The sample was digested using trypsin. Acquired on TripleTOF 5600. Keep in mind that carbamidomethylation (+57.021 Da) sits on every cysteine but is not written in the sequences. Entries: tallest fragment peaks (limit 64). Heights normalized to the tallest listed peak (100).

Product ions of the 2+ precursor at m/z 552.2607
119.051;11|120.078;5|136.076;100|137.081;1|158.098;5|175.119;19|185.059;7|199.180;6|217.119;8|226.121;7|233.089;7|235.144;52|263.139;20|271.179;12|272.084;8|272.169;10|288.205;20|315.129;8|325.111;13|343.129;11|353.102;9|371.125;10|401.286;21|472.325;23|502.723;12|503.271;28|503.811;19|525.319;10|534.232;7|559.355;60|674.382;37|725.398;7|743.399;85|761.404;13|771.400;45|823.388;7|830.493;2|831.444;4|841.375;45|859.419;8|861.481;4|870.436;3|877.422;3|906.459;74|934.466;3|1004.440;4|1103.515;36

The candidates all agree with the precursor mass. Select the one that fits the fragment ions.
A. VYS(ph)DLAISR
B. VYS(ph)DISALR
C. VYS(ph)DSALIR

Answer C: VYS(ph)DSALIR. b and y ions that find a matching peak: 7 for A, 8 for B and 10 for C.

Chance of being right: 99%
Assigned peaks: immonium Y at 136.08; immonium Y iso1 at 137.08; y1 at 175.12; a2 at 235.14; b2 at 263.14; y2-NH3 at 271.18; y2 at 288.21; y3 at 401.29; y4 at 472.33; y8²⁺ at 502.72; p-H3PO4²⁺ at 503.27; y5 at 559.36; y6 at 674.38; y7-H3PO4 at 743.40; y7 at 841.38; y8-H3PO4 at 906.46; y8 at 1004.44; p at 1103.52